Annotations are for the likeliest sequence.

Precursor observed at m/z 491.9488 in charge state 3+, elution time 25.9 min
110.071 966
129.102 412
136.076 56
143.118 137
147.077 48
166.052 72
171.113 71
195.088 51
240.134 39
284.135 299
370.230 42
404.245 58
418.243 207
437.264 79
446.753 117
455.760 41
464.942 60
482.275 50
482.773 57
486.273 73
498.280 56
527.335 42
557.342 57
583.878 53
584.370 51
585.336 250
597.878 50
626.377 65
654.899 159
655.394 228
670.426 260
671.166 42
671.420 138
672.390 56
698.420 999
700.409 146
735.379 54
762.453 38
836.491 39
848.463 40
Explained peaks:
* 166.05 = y1
* 370.23 = b6(2+)
* 486.27 = prec-NH3(3+)
* 498.28 = b4
* 597.88 = b10(2+)
* 626.38 = b5
* 654.90 = b11(2+)
* 735.38 = y6
* 848.46 = y7
Match: NRVQKLSRVINM(+15.99) (high)
Mods: oxidation on M12; Chemical formula: C61H112N22O18S; Intensity explained: 11%; Bond coverage: 5 of 11; Protein match: 26S proteasome non-ATPase regulatory subunit 6 (PSMD6, Q15008); Protein positions: 378-389; Order not fixed by the main ion series: N1-Q4, S7-I10

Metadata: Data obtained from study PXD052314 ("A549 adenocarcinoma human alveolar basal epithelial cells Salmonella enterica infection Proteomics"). Species listed for the study: Escherichia coli and Homo sapiens. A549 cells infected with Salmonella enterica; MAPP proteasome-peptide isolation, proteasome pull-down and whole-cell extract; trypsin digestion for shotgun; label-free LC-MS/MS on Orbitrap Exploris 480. The sample: strain: A549; material: cells. A protease was not used on the sample before the peptides were measured. Fragmentation: HCD; instrument: Orbitrap Exploris 480.